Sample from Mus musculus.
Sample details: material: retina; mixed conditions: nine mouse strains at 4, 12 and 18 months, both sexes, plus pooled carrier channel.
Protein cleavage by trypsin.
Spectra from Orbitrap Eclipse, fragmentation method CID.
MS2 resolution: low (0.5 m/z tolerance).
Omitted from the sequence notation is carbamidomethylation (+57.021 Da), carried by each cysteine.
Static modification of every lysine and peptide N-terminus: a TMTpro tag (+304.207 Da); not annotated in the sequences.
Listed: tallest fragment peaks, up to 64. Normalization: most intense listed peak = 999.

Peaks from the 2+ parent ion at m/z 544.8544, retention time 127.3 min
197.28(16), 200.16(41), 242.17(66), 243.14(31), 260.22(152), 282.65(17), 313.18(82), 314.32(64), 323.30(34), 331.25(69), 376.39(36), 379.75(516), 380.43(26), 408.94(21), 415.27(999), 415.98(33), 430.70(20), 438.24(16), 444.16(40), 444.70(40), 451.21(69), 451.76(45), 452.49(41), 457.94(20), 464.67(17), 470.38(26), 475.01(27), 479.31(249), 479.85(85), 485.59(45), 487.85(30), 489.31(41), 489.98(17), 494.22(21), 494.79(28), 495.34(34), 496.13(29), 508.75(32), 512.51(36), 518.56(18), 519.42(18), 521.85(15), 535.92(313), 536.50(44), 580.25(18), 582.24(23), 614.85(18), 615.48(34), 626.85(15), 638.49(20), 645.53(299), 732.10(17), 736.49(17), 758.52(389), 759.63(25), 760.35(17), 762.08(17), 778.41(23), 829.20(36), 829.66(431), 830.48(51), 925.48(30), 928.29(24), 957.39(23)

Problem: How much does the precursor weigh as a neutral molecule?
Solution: Evaluating 2 × (m/z − 1.00728) gives 1087.694 Da.

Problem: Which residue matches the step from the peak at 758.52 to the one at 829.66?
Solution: The residue mass of alanine (A) is 71.04, which matches the gap of 71.14.

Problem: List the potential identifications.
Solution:
* ALGVLAQL (99%)

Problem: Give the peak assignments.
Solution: 260.22 (y2 +QL) | 331.25 (y3 +A) | 376.39 (b1 +A) | 489.31 (b2 +L) | 645.53 (b4 +GV) | 758.52 (b5 +L) | 829.66 (b6 +A) | 242.17 (y2-H2O) | 313.18 (y3-H2O) | 535.92 (precursor-H2O^2+) | 759.63 (b5 isotope) | 830.48 (b6 isotope)

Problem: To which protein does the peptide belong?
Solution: Citrate synthase, mitochondrial (Cs, Q9CZU6), residues 429 to 436.